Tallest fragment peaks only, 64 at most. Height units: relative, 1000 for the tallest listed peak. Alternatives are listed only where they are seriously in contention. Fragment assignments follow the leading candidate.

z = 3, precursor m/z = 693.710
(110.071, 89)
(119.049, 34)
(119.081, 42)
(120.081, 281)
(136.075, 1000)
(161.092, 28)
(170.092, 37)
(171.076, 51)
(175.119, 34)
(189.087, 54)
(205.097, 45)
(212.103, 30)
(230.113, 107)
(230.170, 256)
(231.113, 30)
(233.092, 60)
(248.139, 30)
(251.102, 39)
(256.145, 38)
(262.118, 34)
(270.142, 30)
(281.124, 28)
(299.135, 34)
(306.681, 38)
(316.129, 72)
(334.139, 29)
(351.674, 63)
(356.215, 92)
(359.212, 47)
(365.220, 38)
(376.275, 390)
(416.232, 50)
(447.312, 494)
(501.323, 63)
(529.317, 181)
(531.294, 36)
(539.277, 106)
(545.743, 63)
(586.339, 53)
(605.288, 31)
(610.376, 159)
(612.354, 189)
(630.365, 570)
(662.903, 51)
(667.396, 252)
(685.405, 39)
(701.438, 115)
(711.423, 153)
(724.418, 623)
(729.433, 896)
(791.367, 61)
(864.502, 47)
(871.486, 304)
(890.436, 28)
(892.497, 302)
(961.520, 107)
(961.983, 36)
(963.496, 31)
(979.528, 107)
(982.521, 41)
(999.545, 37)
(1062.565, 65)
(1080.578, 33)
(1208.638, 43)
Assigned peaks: 120.081 [F immonium], 136.075 [Y immonium], 161.092 [internal ST-CO], 171.076 [internal ST-H2O], 189.087 [internal ST], 205.097 [internal FG], 212.103 [internal TQ-H2O], 230.113 [internal TQ], 230.170 [whole tag], 233.092 [internal YS-H2O], 251.102 [internal YS], 262.118 [internal FGG], 359.212 [b1], 376.275 [y1], 416.232 [b2], 447.312 [y2], 501.323 [a3], 529.317 [b3], 610.376 [y3], 612.354 [b4-H2O], 630.365 [b4], 667.396 [y4], 701.438 [a5], 711.423 [b5-H2O], 724.418 [y5], 729.433 [b5], 864.502 [a6], 871.486 [y6], 892.497 [b6], 961.520 [b7-H2O], 979.528 [b7], 982.521 [y7-NH3], 999.545 [y7], 1062.565 [b8-H2O], 1080.578 [b8], 1208.638 [b9]
First choice: [+229.1629]-EGITVYSTQFGGYAK[+229.1629]
Match probability: 99%
Share of listed intensity explained: 85%
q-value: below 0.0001
Species: Mus musculus
Observed mass: 2078.108 Da
Stretches of unproven order: none
Probable co-eluting peptide: [+229.1629]-GDHYLC[+57.0215]DVVWATEER (3+), giving 175.119 [y1], 539.277 [b3], 605.288 [y5], 791.367 [y6], 890.436 [y7]

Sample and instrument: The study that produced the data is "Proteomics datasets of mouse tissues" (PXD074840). The sample analysed here came from Mus musculus. Sample details: strain: C57BL/6N; sex: male and female mixed in TMT set. The peptides come from proteins digested with trypsin. Instrument: Orbitrap Exploris 240 (fragmentation by HCD).